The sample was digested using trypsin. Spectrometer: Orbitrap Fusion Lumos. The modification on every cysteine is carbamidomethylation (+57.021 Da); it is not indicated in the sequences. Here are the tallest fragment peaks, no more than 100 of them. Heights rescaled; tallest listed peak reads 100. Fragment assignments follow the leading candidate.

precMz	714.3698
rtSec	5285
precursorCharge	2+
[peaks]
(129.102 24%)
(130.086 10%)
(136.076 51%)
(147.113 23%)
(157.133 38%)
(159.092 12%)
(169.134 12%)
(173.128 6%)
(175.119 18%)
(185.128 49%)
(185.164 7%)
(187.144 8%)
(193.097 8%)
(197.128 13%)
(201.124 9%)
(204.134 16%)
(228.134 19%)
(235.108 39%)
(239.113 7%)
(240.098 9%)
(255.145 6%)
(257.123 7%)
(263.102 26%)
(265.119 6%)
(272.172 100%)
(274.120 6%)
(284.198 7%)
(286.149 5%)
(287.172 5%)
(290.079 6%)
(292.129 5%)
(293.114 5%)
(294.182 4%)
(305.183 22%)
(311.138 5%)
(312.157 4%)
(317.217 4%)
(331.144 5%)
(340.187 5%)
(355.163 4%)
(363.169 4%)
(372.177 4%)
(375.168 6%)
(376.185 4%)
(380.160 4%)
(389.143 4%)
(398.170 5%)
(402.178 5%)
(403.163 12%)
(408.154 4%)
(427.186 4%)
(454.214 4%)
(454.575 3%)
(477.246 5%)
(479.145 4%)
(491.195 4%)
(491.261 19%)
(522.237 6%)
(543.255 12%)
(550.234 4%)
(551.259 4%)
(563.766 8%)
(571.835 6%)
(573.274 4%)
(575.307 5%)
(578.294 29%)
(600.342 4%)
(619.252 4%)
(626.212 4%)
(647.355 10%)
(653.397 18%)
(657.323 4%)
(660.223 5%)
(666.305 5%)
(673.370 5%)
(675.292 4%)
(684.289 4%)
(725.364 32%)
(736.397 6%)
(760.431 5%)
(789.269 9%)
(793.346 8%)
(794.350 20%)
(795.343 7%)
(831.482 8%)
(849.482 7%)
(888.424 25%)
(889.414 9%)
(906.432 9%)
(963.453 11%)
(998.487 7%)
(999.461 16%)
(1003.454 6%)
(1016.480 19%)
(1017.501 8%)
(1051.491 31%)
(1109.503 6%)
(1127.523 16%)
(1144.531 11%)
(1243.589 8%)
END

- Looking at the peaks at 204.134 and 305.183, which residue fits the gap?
  The distance between the peaks is 101.049, which fits the residue mass of threonine (T), 101.048.

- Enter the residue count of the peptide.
  12 residues in total.

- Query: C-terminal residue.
  Lysine (K).

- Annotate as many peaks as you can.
  y1-H2O = 129.102, y1-NH3 = 130.086, imm(Y) = 136.076, y1 = 147.113, a2 = 157.133, imm(W) = 159.092, b2 = 185.128, y2 = 204.134, b3 = 284.198, y3-H2O = 287.172, y3 = 305.183, internal-SWT = 375.168, internal-YFS-H2O = 380.160, internal-YFS = 398.170, y4 = 491.261, internal-FSWT = 522.237, y9-H2O 2+ = 563.766, y5 = 578.294, y6 = 725.364, y7 = 888.424, y8-H2O = 998.487, y8-NH3 = 999.461, y8 = 1016.480, y9-NH3 = 1127.523, y9 = 1144.531, y10 = 1243.589

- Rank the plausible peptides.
    ALVQQYFSWTGK, probability 0.99
Probably co-isolated: DFLSGIYENDPR, 2+, precursor 713.34. Ions: y1 = 175.119, b2 = 263.102, y2 = 272.172, b3 = 376.185, y6 = 793.346, y7 = 906.432, y8 = 963.453